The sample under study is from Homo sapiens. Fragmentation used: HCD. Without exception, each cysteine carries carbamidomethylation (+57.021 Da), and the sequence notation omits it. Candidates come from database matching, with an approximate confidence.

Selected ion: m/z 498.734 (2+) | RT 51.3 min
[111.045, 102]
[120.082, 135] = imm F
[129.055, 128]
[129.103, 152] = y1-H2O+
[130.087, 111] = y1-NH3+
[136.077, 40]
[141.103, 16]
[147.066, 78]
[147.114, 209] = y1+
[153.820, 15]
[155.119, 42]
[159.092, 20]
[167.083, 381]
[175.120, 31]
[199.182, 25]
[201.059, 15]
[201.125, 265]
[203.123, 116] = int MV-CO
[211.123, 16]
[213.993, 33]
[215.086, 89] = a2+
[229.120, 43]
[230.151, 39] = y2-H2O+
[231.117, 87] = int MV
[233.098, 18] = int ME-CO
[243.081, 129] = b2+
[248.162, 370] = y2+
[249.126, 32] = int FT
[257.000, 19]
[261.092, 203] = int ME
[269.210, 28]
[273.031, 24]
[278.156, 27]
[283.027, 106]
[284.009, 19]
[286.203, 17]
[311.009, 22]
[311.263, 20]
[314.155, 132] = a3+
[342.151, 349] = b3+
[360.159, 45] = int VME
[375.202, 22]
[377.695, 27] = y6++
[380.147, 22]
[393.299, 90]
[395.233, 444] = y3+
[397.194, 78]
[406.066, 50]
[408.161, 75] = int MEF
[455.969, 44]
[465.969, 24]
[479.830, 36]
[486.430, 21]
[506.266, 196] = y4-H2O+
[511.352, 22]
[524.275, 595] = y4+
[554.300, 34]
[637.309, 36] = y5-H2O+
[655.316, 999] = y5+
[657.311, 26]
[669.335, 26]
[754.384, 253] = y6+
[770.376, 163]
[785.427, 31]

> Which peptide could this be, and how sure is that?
{"(-17.03)-QMVMEFTK": "confident"}

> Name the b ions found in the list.
b2 and b3.

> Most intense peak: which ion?
The signal at m/z 655.316 is annotated y5+: the last 5 residues (MEFTK), charge 1+.